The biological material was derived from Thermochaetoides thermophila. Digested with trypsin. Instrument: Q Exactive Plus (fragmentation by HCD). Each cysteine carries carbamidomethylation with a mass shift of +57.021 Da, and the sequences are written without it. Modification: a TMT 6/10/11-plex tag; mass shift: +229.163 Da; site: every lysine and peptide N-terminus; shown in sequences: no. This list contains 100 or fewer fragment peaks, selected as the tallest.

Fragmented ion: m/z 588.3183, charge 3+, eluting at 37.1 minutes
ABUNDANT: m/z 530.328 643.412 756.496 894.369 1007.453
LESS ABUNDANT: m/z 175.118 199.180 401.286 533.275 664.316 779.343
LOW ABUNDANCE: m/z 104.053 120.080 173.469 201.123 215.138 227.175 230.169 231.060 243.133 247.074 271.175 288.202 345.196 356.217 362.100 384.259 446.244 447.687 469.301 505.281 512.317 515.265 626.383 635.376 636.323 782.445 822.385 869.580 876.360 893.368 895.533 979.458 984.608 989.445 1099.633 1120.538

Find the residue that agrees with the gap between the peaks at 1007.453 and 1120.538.
It works out to 113.085, which fits leucine or isoleucine (L/I) (residue mass 113.084).

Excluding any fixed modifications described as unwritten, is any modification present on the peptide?
No modification to report.

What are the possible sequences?
DTSMDDIILEILR - 99%

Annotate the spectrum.
104.05 -> immonium M | 175.12 -> y(1) | 199.18 -> int. II-CO | 215.14 -> int. LE-CO | 227.18 -> int. II | 230.17 -> cleaved tag | 231.06 -> int. DD | 243.13 -> int. LE | 247.07 -> int. MD | 271.18 -> y(2)-NH3 | 288.20 -> y(2) | 345.20 -> b(1) | 356.22 -> int. ILE | 362.10 -> int. MDD | 384.26 -> y(3)-NH3 | 401.29 -> y(3) | 446.24 -> b(2) | 469.30 -> int. IILE | 505.28 -> a(3) | 512.32 -> y(4)-H2O | 515.27 -> b(3)-H2O | 530.33 -> y(4) | 533.28 -> b(3) | 626.38 -> y(5)-NH3 | 636.32 -> a(4) | 643.41 -> y(5) | 664.32 -> b(4) | 756.50 -> y(6) | 779.34 -> b(5) | 869.58 -> y(7) | 876.36 -> b(6)-H2O | 894.37 -> b(6) | 979.46 -> a(7) | 984.61 -> y(8) | 989.45 -> b(7)-H2O | 1007.45 -> b(7) | 1099.63 -> y(9) | 1120.54 -> b(8)

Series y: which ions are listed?
y1, y2, y3, y4, y5, y6, y7, y8 and y9.

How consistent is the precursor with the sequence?
Theoretical m/z = 588.3201, thus error = -3.1 ppm.

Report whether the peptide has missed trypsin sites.
It has none.

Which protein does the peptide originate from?
Ribosome maturation protein SDO1 (CTHT_0026450, G0S6J6, Chaetomium thermophilum), residues 78 to 90.